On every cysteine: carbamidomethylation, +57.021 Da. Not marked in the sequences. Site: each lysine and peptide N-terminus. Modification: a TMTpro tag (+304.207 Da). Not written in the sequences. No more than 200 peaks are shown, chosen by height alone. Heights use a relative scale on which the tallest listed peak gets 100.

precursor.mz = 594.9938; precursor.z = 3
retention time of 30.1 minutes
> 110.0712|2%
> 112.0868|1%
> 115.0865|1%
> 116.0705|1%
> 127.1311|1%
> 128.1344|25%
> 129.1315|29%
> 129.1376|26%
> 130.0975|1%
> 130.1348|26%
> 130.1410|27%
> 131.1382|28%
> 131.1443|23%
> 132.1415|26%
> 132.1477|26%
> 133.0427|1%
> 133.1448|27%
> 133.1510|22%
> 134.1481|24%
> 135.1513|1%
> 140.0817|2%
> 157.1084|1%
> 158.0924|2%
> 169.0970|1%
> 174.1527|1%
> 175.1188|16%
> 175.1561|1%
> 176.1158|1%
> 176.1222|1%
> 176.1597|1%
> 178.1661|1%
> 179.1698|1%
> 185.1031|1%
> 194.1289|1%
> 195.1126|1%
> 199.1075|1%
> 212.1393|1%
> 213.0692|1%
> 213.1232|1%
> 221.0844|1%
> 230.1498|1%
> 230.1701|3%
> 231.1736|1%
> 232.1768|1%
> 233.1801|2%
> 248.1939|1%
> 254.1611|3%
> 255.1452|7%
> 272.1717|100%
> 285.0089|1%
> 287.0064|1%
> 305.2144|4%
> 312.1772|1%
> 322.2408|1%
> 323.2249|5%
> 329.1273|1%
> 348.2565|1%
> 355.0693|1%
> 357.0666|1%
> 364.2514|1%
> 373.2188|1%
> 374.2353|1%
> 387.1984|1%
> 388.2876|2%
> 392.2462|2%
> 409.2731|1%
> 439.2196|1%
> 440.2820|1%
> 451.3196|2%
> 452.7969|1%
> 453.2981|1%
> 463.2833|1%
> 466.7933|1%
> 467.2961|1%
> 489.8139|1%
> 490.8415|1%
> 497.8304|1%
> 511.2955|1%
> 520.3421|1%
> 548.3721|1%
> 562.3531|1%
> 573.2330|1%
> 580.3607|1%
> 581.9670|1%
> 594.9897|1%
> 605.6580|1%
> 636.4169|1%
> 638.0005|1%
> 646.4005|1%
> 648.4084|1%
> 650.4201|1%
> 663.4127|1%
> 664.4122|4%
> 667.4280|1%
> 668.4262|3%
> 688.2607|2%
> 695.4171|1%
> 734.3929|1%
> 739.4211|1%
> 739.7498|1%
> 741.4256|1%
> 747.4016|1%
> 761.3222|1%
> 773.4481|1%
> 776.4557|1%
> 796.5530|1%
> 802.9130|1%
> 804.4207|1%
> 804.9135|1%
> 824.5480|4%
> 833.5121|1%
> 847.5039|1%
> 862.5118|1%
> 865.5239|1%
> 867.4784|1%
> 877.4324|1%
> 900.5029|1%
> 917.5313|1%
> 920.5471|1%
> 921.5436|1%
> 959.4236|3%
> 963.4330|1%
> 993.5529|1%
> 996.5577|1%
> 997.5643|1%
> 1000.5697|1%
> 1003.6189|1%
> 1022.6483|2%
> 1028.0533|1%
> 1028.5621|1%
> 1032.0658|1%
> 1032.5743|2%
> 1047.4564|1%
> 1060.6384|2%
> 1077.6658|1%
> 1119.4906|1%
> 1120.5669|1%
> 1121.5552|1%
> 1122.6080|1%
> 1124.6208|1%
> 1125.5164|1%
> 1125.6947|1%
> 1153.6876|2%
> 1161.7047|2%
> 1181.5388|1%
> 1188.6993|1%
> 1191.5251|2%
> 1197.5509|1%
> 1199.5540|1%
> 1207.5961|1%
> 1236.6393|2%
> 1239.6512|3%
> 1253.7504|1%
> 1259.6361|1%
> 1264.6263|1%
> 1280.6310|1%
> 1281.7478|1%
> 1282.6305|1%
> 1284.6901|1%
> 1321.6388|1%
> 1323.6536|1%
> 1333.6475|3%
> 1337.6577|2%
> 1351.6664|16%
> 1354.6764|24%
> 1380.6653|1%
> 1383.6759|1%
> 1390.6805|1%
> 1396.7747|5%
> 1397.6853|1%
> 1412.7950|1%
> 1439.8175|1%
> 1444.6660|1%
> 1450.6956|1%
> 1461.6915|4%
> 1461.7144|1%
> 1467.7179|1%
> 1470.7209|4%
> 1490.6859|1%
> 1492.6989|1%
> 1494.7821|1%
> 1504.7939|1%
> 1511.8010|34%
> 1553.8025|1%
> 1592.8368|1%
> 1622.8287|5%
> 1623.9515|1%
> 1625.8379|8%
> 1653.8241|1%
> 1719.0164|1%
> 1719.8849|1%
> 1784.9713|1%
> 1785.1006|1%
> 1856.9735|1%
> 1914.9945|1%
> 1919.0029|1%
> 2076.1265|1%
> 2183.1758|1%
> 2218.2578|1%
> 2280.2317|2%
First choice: SKPTMQDDPR, near certain, 99%
Modifications: only the fixed ones | Theoretical neutral mass: 1781.9591 Da | Precursor mass error: +0.3 ppm | Matched intensity: 75% | Cleavages seen: 8 of 9 | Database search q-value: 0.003 | Stretches of unproven order: P3-T4
Fragment matches:
175.1188 y1
272.1717 y2
387.1984 y3
761.3222 y6
959.4236 y8
392.2462 b1
824.5480 b2
1022.6483 b4
1153.6876 b5
1281.7478 b6
1396.7747 b7
1511.8010 b8
157.1084 y1-H2O
158.0924 y1-NH3
254.1611 y2-H2O
255.1452 y2-NH3
1494.7821 b8-NH3
747.4016 b8-H2O²⁺
364.2514 a1
796.5530 a2
1125.6947 a5
1253.7504 a6
594.9897 p³⁺
199.1075 int. PT
573.2330 int. PTMQD
688.2607 int. PTMQDD
112.0868 imm. R-NH3
305.2144 tag ion
127.1311 tag reporter
128.1344 tag reporter
129.1315 tag reporter
129.1376 tag reporter
130.1348 tag reporter
130.1410 tag reporter
131.1382 tag reporter
131.1443 tag reporter
132.1415 tag reporter
132.1477 tag reporter
133.1448 tag reporter
133.1510 tag reporter
134.1481 tag reporter
135.1513 tag reporter
176.1222 y1+i

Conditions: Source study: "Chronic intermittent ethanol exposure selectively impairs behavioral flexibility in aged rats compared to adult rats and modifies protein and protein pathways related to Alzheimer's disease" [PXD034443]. Organism of origin: Rattus norvegicus. Sample details: material: hippocampus; time: aged (70 weeks old at start); tmt mix: ethanol gavage and water gavage rats; fraction: 4. The enzyme used for digestion was trypsin. The experiment used Q Exactive HF as its mass spectrometer.